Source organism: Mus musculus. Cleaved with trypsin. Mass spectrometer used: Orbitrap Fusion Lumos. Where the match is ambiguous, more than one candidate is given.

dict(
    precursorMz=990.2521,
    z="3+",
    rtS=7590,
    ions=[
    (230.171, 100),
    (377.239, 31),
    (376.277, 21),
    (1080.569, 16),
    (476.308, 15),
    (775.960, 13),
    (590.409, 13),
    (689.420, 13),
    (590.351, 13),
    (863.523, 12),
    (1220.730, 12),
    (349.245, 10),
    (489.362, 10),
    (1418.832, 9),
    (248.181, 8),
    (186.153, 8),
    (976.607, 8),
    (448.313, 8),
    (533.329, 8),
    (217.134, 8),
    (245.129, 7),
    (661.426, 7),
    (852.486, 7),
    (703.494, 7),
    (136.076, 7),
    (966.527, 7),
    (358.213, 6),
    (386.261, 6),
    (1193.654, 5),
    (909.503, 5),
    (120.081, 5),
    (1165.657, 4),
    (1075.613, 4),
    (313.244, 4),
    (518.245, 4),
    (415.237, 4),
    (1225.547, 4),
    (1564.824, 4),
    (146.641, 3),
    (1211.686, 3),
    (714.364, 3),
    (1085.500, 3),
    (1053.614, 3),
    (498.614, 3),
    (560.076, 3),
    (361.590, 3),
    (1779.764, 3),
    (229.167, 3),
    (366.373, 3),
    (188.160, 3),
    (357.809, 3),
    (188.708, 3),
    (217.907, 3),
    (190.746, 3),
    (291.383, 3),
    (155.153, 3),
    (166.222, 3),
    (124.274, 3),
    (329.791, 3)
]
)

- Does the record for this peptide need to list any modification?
  Modified: yes (a TMT 6/10/11-plex tag on the N-terminus, a TMT 6/10/11-plex tag on K11, carbamidomethylation on C17 and a TMT 6/10/11-plex tag on K21).

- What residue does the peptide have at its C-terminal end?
  Lysine (K).

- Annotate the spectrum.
  120.081 = imm(F) | 136.076 = imm(Y) | 217.134 = internal-PF-CO | 230.171 = intact tag | 245.129 = internal-PF | 349.245 = a1 | 358.213 = internal-PFL | 376.277 = y1 | 377.239 = b1 | 448.313 = a2 | 476.308 = b2 | 489.362 = y2 | 518.245 = internal-PFLC(cam) | 533.329 = b3 | 590.351 = b4 | 590.409 = y3 | 661.426 = a5 | 689.420 = b5 | 703.494 = y4 | 775.960 = b11^2 | 852.486 = b6 | 863.523 = y5 | 909.503 = b7 | 966.527 = b8 | 976.607 = y6 | 1053.614 = b16^2 | 1080.569 = b9 | 1165.657 = a10 | 1193.654 = b10 | 1220.730 = y8 | 1418.832 = y10

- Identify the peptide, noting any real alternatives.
  (tmt)-FVGGVYGGNIK(tmt)PTPFLC(cam)LTLK(tmt) - 0.99